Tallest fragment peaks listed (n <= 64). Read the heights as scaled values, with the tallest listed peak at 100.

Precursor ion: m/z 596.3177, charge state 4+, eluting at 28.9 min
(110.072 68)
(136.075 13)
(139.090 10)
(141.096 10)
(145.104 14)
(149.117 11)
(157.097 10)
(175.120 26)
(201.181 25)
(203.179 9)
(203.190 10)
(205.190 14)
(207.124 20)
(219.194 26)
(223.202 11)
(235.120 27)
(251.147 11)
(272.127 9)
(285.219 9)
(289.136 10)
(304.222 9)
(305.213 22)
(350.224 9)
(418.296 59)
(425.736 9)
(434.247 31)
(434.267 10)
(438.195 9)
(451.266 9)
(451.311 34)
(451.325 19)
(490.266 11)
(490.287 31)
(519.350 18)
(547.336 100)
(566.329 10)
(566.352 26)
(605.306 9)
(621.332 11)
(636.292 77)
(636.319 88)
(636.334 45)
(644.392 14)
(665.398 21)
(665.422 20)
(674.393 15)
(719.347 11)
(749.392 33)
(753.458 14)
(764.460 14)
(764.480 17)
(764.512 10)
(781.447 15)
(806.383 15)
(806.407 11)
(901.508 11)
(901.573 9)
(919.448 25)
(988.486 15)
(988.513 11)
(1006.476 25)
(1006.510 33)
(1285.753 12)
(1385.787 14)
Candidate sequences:
  [+304.2054]-ESDIM[+15.9949]TTNGVIHVVDK[+304.2054], 90%
Modifications: an iTRAQ 8-plex tag on the N-terminus, oxidation on M5 and an iTRAQ 8-plex tag on K16 | Formula: C88[13C]14H172N26[15N]2O34S | Monoisotopic mass: 2381.2722 Da | Mass error: -12.8 ppm | Matched intensity: 26% | Backbone bonds with an ion: 10 of 15 | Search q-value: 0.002 | Precursor neutral mass: 2381.242 Da | Order taken from the database: M5-T6, T7-I11
Interpreted peaks: 110.072 -> immonium H, 305.213 -> intact tag, 434.247 -> b1, 451.266 -> y5^2, 451.325 -> y1, 566.352 -> y2, 621.332 -> y14^3, 636.319 -> b3, 665.422 -> y3, 749.392 -> b4, 764.480 -> y4, 1385.787 -> y10

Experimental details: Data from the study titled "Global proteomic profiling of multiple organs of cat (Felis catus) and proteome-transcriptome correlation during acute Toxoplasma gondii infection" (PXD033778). Sample: Felis catus. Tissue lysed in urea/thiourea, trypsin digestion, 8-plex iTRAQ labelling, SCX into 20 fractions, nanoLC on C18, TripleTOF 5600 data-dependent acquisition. Sample conditions: time: 7 days post-infection. The peptides come from proteins digested with trypsin. Measurements were performed with TripleTOF 5600 as the instrument.